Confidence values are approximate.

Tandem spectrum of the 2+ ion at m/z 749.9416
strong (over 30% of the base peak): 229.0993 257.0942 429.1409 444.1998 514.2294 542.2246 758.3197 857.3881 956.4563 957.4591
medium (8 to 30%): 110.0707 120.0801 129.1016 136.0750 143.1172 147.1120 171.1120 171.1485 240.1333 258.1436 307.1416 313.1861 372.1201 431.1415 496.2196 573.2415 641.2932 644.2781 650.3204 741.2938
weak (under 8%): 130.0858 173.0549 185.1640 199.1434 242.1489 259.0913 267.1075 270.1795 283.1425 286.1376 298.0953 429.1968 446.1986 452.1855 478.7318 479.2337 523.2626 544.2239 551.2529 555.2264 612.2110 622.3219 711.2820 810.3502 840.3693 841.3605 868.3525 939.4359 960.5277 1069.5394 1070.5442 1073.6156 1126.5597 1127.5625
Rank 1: AVAALLETVKGEVAK
ID confidence: 90%
Modified residues: none | Molecular formula: C67H119N17O21 | Monoisotopic mass: 1497.8766 Da | Precursor error: -5.3 ppm | Matched intensity: 8% | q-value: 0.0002
Fragment annotation:
  129.10 y1-H2O
  130.09 y1-NH3
  143.12 a2
  147.11 y1
  171.11 b2
  242.15 b3
  313.19 b4
  960.53 y9
  1073.62 y10

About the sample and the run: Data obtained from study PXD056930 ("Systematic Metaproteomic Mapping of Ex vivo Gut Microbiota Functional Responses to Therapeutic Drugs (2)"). Sample conditions: organism: human gut metagenome; material: feces (ex vivo cultured gut microbiota). Digested with trypsin. Instrument: Orbitrap Exploris 480, HCD.